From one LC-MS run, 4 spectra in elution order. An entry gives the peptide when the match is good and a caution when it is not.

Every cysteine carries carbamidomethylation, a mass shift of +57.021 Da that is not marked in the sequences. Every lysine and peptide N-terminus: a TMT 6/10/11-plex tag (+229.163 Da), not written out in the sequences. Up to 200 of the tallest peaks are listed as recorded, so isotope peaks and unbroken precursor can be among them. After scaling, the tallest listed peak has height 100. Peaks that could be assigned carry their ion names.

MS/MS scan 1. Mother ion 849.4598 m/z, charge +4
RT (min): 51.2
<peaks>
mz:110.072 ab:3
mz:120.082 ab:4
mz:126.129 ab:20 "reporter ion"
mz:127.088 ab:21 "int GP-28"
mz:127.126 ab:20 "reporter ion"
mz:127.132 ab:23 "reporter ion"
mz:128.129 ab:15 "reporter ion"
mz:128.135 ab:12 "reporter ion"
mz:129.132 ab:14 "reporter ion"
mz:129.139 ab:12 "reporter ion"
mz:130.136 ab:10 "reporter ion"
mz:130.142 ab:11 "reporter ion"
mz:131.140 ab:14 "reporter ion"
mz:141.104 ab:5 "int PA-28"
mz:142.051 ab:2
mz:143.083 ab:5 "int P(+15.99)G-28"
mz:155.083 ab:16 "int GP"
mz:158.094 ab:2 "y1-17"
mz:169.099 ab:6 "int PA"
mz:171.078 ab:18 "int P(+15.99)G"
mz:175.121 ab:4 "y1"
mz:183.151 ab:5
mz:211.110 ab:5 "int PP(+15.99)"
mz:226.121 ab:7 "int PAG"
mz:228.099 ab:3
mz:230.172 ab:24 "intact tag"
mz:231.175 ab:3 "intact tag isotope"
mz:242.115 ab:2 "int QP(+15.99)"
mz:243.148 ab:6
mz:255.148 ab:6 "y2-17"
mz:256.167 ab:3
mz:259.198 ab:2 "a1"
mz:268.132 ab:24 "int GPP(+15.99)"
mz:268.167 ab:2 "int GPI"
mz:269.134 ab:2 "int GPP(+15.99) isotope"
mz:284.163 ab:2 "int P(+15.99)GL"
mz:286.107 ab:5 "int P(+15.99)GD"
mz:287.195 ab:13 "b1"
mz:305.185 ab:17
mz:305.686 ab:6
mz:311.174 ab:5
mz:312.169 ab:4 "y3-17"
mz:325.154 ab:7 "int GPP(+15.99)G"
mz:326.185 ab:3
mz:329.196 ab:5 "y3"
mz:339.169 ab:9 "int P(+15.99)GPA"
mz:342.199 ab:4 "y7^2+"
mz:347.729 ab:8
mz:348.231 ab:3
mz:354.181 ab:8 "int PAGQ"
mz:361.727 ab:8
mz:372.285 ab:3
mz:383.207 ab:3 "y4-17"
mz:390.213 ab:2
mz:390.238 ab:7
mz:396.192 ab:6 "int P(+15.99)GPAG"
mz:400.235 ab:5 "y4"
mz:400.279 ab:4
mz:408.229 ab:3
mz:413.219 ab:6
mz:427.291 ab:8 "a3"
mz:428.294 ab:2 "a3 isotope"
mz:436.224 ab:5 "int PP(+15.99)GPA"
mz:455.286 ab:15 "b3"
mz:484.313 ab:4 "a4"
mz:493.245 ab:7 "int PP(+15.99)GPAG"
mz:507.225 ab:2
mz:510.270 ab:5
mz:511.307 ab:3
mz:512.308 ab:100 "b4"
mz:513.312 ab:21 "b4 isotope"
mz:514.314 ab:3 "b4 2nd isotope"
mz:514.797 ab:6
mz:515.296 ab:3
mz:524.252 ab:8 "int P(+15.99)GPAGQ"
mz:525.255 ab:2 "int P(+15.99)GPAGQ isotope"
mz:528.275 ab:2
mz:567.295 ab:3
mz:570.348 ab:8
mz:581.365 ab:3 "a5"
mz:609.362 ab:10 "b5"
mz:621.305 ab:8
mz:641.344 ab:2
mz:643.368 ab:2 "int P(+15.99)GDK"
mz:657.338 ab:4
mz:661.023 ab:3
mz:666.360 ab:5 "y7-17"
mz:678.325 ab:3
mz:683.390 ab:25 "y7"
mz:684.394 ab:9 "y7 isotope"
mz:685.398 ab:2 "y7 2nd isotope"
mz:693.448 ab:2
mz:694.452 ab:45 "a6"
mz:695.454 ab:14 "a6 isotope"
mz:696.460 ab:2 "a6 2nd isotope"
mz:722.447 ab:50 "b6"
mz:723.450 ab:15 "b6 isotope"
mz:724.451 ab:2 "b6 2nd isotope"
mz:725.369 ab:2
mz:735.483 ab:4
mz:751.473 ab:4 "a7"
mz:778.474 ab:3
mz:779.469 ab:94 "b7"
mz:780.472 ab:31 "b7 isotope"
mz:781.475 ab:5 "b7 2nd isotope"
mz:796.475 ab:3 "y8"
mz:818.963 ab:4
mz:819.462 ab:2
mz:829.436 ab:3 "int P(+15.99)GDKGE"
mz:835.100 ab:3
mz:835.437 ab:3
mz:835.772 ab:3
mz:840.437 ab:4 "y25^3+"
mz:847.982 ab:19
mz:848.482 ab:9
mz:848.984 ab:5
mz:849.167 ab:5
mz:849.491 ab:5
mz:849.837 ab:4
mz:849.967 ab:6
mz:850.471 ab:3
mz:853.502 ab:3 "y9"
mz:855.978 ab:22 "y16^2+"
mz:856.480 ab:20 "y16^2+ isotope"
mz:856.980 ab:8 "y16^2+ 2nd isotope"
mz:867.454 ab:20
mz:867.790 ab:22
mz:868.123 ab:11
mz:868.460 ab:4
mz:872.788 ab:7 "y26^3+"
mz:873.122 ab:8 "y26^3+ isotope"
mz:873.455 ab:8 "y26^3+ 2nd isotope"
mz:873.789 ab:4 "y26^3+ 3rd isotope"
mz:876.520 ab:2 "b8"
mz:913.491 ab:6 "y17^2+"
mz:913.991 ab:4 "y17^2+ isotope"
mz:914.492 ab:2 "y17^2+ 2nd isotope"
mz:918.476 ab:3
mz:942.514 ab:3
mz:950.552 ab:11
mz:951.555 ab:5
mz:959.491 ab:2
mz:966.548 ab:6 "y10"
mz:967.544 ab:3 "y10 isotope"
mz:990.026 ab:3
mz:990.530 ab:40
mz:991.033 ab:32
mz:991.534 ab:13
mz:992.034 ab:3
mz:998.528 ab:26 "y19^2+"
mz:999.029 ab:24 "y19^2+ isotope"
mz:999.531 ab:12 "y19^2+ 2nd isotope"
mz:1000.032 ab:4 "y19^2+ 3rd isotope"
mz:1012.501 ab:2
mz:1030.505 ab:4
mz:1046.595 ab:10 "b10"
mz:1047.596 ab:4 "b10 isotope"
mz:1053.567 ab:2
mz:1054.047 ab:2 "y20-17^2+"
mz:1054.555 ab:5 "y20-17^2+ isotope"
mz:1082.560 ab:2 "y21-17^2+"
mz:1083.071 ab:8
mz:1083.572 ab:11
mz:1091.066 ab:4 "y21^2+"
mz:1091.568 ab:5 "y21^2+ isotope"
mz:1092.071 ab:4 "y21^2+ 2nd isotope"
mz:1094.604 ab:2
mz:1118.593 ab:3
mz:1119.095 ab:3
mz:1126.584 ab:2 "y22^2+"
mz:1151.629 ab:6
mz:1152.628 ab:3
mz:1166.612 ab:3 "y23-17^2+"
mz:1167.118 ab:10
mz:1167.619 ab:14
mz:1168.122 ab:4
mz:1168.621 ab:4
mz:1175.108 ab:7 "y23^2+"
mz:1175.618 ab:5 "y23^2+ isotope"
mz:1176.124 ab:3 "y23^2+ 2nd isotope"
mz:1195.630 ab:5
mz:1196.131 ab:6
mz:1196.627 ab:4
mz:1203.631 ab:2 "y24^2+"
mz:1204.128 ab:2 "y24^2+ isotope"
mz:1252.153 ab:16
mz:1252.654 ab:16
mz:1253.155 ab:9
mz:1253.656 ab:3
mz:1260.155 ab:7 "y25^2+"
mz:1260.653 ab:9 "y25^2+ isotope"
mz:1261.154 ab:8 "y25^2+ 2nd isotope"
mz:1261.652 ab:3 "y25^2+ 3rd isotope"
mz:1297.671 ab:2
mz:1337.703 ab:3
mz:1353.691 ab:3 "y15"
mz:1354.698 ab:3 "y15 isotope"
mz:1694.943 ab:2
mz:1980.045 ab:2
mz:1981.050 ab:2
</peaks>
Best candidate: GPAGPIGPP(+15.99)GPAGQP(+15.99)GDKGEGGSP(+15.99)GLP(+15.99)GIAGPR
Estimated confidence: 25%
Also possible: GPAGPIGPP(+15.99)GP(+15.99)AGQPGDKGEGGSP(+15.99)GLP(+15.99)GIAGPR (20%); GPAGPIGP(+15.99)P(+15.99)GPAGQPGDKGEGGSP(+15.99)GLP(+15.99)GIAGPR (15%)
The site of the modification is ambiguous.

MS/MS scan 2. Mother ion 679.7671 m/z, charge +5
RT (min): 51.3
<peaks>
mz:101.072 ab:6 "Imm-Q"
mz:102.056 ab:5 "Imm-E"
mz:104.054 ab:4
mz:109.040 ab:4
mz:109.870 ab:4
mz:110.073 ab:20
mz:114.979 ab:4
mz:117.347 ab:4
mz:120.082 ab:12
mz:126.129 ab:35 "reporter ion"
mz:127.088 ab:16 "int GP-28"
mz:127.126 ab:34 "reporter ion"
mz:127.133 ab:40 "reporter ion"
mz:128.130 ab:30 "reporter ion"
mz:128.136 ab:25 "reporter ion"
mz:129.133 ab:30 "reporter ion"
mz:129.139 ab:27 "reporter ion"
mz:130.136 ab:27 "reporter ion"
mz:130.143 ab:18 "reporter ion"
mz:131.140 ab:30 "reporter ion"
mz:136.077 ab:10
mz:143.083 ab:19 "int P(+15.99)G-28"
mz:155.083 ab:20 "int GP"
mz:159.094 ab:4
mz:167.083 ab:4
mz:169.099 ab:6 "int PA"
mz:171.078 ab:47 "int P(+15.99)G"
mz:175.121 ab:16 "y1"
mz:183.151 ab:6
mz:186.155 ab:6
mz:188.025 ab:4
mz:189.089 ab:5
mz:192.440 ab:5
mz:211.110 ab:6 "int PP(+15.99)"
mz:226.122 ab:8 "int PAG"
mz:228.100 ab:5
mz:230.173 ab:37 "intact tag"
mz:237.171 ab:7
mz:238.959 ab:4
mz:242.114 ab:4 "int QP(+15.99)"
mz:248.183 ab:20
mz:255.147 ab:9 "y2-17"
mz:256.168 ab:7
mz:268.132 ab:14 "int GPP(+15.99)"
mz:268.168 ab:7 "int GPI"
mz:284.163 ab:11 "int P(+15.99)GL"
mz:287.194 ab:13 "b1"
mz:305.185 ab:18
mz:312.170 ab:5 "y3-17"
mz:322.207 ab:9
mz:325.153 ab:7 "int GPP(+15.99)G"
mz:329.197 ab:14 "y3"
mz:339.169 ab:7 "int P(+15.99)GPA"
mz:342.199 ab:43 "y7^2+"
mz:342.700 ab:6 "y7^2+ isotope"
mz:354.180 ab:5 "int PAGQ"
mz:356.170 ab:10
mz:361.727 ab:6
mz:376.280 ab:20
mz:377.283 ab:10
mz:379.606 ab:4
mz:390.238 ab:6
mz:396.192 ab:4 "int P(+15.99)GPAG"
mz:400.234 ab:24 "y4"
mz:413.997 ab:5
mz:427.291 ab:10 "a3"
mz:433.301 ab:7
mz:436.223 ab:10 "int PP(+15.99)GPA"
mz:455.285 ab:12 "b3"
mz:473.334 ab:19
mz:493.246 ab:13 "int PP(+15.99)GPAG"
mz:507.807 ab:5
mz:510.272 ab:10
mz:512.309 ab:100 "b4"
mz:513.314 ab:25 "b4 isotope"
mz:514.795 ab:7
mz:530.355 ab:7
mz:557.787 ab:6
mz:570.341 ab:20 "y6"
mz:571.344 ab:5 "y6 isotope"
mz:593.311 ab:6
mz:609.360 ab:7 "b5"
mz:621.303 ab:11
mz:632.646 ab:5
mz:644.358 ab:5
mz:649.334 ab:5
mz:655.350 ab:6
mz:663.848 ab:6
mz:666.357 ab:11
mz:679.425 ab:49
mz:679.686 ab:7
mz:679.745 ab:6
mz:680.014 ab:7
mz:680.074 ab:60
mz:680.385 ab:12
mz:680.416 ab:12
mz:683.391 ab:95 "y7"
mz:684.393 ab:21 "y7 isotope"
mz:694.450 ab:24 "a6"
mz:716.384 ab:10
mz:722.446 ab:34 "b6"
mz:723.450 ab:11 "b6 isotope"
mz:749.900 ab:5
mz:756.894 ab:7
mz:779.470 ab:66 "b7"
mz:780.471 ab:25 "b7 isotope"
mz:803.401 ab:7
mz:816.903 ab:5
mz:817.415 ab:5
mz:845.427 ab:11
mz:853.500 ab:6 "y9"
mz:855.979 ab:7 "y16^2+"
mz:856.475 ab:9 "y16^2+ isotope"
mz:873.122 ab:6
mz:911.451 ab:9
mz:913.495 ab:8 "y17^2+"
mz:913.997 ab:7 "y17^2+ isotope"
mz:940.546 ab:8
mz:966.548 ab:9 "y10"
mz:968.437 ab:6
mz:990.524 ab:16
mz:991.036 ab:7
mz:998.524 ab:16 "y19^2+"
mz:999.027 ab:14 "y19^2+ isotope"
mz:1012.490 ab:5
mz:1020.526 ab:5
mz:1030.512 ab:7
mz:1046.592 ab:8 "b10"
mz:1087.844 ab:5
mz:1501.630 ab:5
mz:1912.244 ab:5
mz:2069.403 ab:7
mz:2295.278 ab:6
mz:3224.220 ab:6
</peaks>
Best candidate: GPAGPIGPP(+15.99)GPAGQP(+15.99)GDKGEGGSP(+15.99)GLP(+15.99)GIAGPR
Estimated confidence: 55%
Also possible: GPAGPIGPP(+15.99)GP(+15.99)AGQPGDKGEGGSP(+15.99)GLP(+15.99)GIAGPR (10%)
The site of the modification is ambiguous.

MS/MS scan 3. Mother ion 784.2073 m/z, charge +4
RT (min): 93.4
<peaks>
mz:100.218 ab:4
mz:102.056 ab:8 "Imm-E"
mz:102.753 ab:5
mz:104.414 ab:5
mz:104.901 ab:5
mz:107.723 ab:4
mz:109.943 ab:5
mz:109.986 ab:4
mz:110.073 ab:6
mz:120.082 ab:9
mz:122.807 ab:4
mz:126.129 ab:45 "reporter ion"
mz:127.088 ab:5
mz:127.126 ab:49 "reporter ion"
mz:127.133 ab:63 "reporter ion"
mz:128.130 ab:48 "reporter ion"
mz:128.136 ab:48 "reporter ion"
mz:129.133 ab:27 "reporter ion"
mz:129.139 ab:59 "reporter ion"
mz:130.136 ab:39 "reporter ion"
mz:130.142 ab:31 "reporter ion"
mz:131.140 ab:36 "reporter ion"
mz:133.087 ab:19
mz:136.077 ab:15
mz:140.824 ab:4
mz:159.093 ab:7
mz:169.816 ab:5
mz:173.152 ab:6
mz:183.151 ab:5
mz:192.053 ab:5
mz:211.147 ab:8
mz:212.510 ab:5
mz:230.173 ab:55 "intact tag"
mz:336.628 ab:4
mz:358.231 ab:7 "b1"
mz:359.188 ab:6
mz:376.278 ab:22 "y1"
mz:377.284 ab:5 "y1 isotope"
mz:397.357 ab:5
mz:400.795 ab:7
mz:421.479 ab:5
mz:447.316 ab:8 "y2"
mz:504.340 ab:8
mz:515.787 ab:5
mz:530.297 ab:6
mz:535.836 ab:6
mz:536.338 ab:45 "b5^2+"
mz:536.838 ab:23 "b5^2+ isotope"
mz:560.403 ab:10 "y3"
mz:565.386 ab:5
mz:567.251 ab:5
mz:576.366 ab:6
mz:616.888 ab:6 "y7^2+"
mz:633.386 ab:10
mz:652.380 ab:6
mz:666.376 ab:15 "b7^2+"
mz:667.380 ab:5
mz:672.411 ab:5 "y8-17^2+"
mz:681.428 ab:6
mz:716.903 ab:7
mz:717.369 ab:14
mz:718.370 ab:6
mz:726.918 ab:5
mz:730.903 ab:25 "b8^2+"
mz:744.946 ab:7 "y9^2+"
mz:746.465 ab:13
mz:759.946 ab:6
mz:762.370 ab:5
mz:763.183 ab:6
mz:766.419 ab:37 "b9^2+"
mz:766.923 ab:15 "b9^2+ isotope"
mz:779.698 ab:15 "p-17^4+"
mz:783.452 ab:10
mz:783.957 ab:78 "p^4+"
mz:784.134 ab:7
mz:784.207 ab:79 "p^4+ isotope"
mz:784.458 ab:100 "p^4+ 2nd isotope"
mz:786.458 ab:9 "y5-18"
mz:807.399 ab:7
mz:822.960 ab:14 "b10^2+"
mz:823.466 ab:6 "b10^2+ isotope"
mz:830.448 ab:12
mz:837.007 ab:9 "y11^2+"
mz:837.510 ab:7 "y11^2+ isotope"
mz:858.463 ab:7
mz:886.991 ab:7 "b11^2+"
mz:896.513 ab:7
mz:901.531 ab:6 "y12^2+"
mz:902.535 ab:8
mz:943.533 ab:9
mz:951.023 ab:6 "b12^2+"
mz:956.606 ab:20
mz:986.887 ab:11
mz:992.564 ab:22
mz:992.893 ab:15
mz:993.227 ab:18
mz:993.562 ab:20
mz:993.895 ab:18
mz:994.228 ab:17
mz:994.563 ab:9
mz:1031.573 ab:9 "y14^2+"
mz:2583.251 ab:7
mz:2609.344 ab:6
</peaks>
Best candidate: QKLQDMEEALQQAKEDLAK selected as M+1
Estimated confidence: 99%
Molecular formula: C125[13C]16H238N30[15N]4O42S
Theoretical neutral mass: 3131.7672 Da
Bond coverage: 11 of 18

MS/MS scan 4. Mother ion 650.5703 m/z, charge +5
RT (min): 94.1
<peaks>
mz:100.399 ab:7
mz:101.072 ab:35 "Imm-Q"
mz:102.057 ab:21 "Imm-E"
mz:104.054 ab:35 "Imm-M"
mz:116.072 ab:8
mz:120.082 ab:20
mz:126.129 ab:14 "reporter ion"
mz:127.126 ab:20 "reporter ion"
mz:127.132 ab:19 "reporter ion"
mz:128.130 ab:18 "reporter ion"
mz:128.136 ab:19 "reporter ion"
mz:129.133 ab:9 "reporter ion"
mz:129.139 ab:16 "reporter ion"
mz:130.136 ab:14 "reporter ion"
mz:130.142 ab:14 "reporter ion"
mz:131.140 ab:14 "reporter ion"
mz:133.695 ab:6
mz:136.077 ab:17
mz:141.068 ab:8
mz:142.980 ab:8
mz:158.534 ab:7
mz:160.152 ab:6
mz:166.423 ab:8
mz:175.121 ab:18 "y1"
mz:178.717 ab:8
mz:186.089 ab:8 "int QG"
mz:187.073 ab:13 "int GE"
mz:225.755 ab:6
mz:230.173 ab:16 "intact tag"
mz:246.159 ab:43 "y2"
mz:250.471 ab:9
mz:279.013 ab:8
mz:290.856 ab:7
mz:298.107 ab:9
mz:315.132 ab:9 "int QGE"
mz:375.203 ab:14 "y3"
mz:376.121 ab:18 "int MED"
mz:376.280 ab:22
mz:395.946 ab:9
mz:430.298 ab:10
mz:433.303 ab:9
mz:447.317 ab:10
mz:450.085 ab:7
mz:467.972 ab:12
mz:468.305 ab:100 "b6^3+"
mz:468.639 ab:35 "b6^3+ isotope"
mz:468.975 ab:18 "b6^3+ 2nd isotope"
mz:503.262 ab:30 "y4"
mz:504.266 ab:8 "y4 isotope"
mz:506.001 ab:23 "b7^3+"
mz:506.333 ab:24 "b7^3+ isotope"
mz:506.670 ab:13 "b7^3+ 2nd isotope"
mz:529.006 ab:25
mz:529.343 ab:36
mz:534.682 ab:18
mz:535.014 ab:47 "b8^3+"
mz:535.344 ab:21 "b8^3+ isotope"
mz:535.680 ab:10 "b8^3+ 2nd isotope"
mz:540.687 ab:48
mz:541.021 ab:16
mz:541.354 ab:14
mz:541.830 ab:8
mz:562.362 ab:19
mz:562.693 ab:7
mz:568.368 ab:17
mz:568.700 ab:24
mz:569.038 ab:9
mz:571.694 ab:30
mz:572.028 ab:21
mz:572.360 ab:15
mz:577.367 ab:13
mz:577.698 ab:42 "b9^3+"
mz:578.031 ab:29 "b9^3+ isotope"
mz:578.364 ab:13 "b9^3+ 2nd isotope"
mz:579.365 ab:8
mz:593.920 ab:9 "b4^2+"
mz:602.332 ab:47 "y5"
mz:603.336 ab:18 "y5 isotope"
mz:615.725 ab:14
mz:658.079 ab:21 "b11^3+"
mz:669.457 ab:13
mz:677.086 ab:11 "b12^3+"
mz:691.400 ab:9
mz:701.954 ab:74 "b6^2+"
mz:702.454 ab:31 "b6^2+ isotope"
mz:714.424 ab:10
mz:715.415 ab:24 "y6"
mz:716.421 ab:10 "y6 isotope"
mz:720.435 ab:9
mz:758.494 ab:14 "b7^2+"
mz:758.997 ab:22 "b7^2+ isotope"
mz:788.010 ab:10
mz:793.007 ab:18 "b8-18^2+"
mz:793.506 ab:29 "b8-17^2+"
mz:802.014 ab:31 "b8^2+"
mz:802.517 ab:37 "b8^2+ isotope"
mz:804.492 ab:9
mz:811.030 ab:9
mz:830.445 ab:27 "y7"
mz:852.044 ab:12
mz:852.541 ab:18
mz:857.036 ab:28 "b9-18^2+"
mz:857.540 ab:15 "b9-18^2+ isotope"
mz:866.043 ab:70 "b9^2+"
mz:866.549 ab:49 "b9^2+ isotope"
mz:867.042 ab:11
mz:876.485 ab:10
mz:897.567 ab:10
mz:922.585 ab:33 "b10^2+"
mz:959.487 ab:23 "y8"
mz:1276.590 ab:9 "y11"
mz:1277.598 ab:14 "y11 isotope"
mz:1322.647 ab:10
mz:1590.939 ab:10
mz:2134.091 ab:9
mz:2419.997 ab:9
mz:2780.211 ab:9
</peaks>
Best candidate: KKLETDISQIQGEMEDIVQEAR selected as M+1
Estimated confidence: 99%
Molecular formula: C131[13C]12H242N33[15N]3O46S
Theoretical neutral mass: 3246.7738 Da
Bond coverage: 16 of 21

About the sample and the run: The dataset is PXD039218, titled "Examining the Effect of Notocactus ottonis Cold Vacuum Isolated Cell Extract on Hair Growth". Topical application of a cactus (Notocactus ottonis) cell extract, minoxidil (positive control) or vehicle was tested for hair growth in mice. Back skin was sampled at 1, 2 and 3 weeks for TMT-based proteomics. Skin proteins extracted, FASP trypsin digestion, TMT 10-plex labelling, basic pH reversed-phase stage-tip fractionation into 12 fractions, LC-MS/MS on Q Exactive. Experimental condition: organism: Mus musculus; material: skin; treatment: vehicle (propylene glycol, ethanol, water); time: 1 week; fraction: 4. The digesting enzyme was trypsin. Instrument and fragmentation method: Q Exactive, HCD.